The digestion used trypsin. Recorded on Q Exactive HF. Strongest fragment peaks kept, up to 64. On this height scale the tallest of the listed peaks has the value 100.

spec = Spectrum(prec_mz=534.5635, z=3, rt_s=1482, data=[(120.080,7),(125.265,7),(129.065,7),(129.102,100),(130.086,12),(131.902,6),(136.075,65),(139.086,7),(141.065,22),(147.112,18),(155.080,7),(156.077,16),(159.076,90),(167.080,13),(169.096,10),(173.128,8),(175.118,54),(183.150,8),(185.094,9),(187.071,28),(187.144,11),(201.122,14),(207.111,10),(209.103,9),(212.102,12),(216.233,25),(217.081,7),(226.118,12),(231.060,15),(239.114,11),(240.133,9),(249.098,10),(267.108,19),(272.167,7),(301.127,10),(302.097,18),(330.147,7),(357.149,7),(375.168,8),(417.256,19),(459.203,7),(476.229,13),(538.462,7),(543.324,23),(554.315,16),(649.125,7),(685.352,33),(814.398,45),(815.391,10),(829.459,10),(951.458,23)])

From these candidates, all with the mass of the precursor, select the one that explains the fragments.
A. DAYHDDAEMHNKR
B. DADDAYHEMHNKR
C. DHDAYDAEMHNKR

It's B: DADDAYHEMHNKR. b and y ions matched in the spectrum: 6 for A, 9 for B and 5 for C.

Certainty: 99%
Identified fragments:
immonium Y 136.075
a2 159.076
y1 175.118
b2 187.071
internal DD 231.060
internal HE-28 239.114
internal HE-18 249.098
internal HE 267.108
internal YH 301.127
b3 302.097
y3 417.256
y7^2 476.229
y4 554.315
y5 685.352
y6 814.398
y7 951.458